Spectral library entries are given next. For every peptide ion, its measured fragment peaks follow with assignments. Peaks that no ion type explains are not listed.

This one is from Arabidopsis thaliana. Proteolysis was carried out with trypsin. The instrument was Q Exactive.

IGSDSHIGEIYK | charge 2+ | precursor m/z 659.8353
147.112 18 y1
300.156 6 int. IGE
310.175 36 y2
338.181 43 int. SHI
373.171 6 b4
423.259 7 y3
453.208 11 int. DSHI
473.753 17 y8++
531.266 12 y9++
565.778 6 y10-H2O++
569.263 12 a6
574.781 37 y10++
579.249 6 b6-H2O
594.289 14 y11-H2O++
597.261 30 b6
603.291 100 y11++
609.323 43 y5
650.830 42 precursor-H2O++
710.345 20 b7
722.405 30 y6
859.467 18 y7
896.405 37 b9
946.498 24 y8
1009.491 34 b10
1061.532 9 y9
1148.562 14 y10
1172.549 13 b11
1205.581 32 y11
Confidence: 0.99

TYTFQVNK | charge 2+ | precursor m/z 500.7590
147.113 8 y1
221.128 5 int. TF-CO
228.134 3 int. QV
237.123 100 a2
244.127 2 y2-NH3
249.123 3 int. TF
261.155 12 y2
265.118 13 b2
276.134 6 int. FQ
342.176 3 int. QVN
348.154 2 b3-H2O
360.224 14 y3
377.181 15 int. TFQ
441.228 7 y7-H2O++
470.275 2 y4-H2O
471.255 7 y4-NH3
476.249 4 int. TFQV
488.281 10 y4
491.752 7 precursor-H2O++
618.319 2 y5-NH3
635.351 20 y5
722.351 3 b6-H2O
736.396 72 y6
881.454 3 y7-H2O
899.466 4 y7
Confidence: 0.99

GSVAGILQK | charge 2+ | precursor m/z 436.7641
143.118 12 int. VA-CO
145.060 4 b2
147.112 8 y1
159.112 12 int. SV-CO
171.112 6 int. VA
187.107 5 int. SV
216.132 4 a3
226.118 42 b3-H2O
242.148 20 int. LQ
244.129 6 b3
257.160 11 y2-H2O
258.143 18 y2-NH3
275.170 16 y2
284.194 6 int. GIL
355.233 6 int. ILQ
388.253 20 y3
427.755 5 precursor-H2O++
501.338 5 y4
558.360 74 y5
612.375 6 y6-NH3
629.396 100 y6
728.465 17 y7
Confidence: 0.99

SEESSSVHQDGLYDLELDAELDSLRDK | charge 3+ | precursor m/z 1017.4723
189.087 12 a2
201.124 6 int. SL
217.082 21 b2
229.118 8 int. DL
279.097 7 int. YD
346.124 12 b3
358.161 9 int. DLE
418.239 6 y3
433.157 8 b4
488.260 8 y8++
502.177 6 b5-H2O
523.775 30 y9++
581.292 14 y10++
618.356 33 y5
637.832 37 y11++
702.357 11 y12++
733.383 36 y6
758.908 24 y13++
767.818 52 b14++
816.405 9 y14++
824.357 19 b15++
843.349 16 b8
846.469 39 y7
879.875 11 b16-H2O++
888.883 35 b16++
897.942 7 y15++
902.437 27 y24+++
971.409 11 b9
975.513 35 y8
982.990 18 y17++
1002.942 20 b18++
1011.468 100 precursor-H2O+++
1040.503 24 y18++
1046.543 56 y9
1086.428 12 b10
1096.027 13 y19-NH3++
1104.535 29 y19++
1144.560 7 y10-NH3
1161.575 75 y10
1173.065 92 y20++
1222.602 18 y21++
1266.112 17 y22++
1274.662 44 y11
1395.129 12 b25++
1403.702 38 y12
1534.640 33 b14
1647.711 14 b15
1776.754 23 b16
2004.875 10 b18
Confidence: 0.99

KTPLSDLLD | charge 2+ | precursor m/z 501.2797
173.128 4 int. LS-CO
183.149 6 int. PL-CO
199.180 4 int. LL-CO
201.123 4 int. LS
211.143 5 int. PL
212.137 2 b2-H2O
227.174 2 int. LL
229.118 2 y2-H2O
230.150 7 b2
247.126 21 y2
312.192 2 int. TPL
316.150 8 int. LSD
321.673 3 b6++
413.200 24 int. PLSD
429.232 5 int. LSDL
440.286 4 b4
509.307 3 b5-H2O
526.285 38 int. PLSDL
624.331 9 b6-H2O
642.344 68 b6
727.433 17 a7
737.415 38 b7-H2O
755.428 100 b7
772.402 5 y7
850.504 3 b8-H2O
868.506 13 b8
Confidence: 0.95

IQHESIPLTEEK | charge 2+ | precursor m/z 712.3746
147.112 7 y1
225.124 3 b2-NH3
231.097 3 int. TE
242.150 8 b2
249.097 5 int. HE-H2O
258.146 4 y2-H2O
267.107 5 int. HE
276.156 6 y2
379.210 12 b3
405.196 3 y3
467.221 6 int. HESI
506.245 8 y4
508.249 7 b4
570.279 3 int. PLTEE
582.795 5 y10-H2O++
591.802 100 y10++
595.279 6 b5
646.819 20 y11-H2O++
690.353 8 b6-H2O
708.368 8 b6
716.381 44 y6
829.460 4 y7
916.495 21 y8
1045.541 20 y9
1182.591 27 y10
Confidence: 0.99